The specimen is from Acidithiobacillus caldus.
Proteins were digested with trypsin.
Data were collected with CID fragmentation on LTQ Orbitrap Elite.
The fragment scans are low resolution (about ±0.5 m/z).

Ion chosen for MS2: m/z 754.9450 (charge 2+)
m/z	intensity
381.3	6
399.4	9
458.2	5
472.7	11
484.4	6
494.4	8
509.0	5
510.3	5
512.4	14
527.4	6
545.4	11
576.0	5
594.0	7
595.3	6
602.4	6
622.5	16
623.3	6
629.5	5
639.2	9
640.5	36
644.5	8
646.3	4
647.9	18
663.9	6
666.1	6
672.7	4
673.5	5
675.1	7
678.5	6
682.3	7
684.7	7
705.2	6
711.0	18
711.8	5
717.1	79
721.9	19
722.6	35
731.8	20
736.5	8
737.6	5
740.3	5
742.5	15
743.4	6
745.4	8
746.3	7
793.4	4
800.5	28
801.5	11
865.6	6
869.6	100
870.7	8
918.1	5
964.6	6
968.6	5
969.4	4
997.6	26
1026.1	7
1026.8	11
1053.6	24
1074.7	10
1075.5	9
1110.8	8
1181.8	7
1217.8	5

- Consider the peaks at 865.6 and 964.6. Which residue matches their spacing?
  The spacing comes out at 99.0. That corresponds to valine (V), residue mass 99.1.

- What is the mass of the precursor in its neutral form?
  A neutral mass of 1507.875 Da follows from (m/z − 1.00728) × 2.

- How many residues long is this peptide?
  15 residues in total.

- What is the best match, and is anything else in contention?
  TLLALQPGAVSSPVR
Posterior probability: 99%

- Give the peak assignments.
  381.3: b4-H2O; 399.4: b4; 458.2: y4; 484.4: a5; 494.4: b5-H2O; 512.4: b5; 527.4: y5-H2O; 545.4: y5; 622.5: b6-H2O; 623.3: b6-H2O isotope; 639.2: y13-H2O++; 640.5: b6; 644.5: y6; 647.9: y13++; 865.6: b9; 869.6: y9; 870.7: y9 isotope; 964.6: b10; 997.6: y10; 1110.8: y11; 1181.8: y12; 1217.8: b13-H2O

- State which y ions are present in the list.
  y4, y5, y6, y9, y10, y11, y12 and y13.